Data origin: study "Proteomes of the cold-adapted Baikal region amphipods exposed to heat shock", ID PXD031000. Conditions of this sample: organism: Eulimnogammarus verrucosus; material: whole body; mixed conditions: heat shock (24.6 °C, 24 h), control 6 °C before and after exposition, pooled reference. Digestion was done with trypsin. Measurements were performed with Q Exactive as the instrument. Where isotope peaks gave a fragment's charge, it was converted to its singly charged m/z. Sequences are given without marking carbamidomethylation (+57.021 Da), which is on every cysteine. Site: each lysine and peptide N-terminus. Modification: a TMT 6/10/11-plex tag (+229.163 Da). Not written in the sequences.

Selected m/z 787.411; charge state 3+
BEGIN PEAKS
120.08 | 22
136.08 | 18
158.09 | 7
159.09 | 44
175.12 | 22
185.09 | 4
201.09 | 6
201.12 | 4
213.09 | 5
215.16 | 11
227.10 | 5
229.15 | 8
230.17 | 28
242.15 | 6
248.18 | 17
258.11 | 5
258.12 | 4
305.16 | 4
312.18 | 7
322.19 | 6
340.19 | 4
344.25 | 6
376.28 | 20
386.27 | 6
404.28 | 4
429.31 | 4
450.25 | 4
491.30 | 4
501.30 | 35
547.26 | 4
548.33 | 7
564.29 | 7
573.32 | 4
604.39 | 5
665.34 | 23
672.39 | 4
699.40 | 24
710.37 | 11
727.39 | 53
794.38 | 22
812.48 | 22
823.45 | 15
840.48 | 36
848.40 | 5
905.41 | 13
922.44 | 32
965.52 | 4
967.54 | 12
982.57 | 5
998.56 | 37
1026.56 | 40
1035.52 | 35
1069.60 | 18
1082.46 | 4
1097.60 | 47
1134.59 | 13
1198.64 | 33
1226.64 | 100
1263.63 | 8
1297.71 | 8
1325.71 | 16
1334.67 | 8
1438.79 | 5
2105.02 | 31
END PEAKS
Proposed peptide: RDPELWAEVLQETNQFR
Est. probability: 0.99
PTMs: only the fixed ones
Calculated mass: 2359.2123 Da
Share of listed intensity explained: 82%
Cleavages seen: 15 of 16
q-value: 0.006
Measured neutral mass: 2359.211 Da
Order taken from the database: P3-E4
Peak assignments:
m/z 175.12: y1
m/z 322.19: y2
m/z 450.25: y3
m/z 564.29: y4
m/z 665.34: y5
m/z 794.38: y6
m/z 922.44: y7
m/z 1035.52: y8
m/z 1134.59: y9
m/z 1263.63: y10
m/z 1334.67: y11
m/z 386.27: b1
m/z 501.30: b2
m/z 727.39: b4
m/z 840.48: b5
m/z 1026.56: b6
m/z 1097.60: b7
m/z 1226.64: b8
m/z 1325.71: b9
m/z 1438.79: b10
m/z 158.09: y1-NH3
m/z 305.16: y2-NH3
m/z 547.26: y4-NH3
m/z 905.41: y7-NH3
m/z 242.15: b2-H2O++
m/z 710.37: b4-NH3
m/z 823.45: b5-NH3
m/z 699.40: a4
m/z 812.48: a5
m/z 998.56: a6
m/z 1069.60: a7
m/z 1198.64: a8
m/z 1297.71: a9
m/z 185.09: int. DP-CO
m/z 201.09: int. AE
m/z 213.09: int. DP
m/z 227.10: int. PE
m/z 258.11: int. QE
m/z 258.12: int. WA
m/z 340.19: int. PEL
m/z 120.08: F immonium
m/z 159.09: W immonium
m/z 230.17: intact tag